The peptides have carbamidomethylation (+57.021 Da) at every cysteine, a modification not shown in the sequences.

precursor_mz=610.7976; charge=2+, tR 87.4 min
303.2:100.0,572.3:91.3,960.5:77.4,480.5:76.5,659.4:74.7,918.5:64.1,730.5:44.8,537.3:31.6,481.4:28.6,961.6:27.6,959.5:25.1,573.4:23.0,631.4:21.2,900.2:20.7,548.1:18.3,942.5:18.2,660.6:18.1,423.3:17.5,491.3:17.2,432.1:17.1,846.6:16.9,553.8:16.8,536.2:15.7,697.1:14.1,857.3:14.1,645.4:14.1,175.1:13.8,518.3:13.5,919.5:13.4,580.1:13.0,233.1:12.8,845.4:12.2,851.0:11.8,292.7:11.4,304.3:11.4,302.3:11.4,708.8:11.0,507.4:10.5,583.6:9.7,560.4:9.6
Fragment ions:
303.2 → y2
572.3 → y5
960.5 → y9
659.4 → y6
918.5 → b9
730.5 → y7
537.3 → y10++
961.6 → y9 13C
573.4 → y5 13C
631.4 → b6-H2O
942.5 → y9-H2O
660.6 → y6 13C
423.3 → y8++
491.3 → b4
175.1 → y1
919.5 → b9 13C
233.1 → a2
845.4 → y8
Ranking:
1. FLDDASPGDKR [very high, 99%]
Mods: none
Chemical formula: C52H81N15O19
Calculated mass: 1219.5833 Da
Precursor mass error: -2.2 ppm
Intensity explained: 63%
Bond coverage: 8 of 10
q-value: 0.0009
Observed mass: 1219.581 Da
Specificity: one end was not made by the enzyme

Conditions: The sample comes from Homo sapiens. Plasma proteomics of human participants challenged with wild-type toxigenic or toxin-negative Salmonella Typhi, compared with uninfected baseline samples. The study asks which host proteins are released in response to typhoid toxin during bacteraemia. Experimental condition: material: blood plasma, immunodepleted of 14 abundant proteins. The digesting enzyme was trypsin. Recorded with CID fragmentation (instrument: LTQ Orbitrap Elite). Fragment m/z values are accurate only to about 0.5.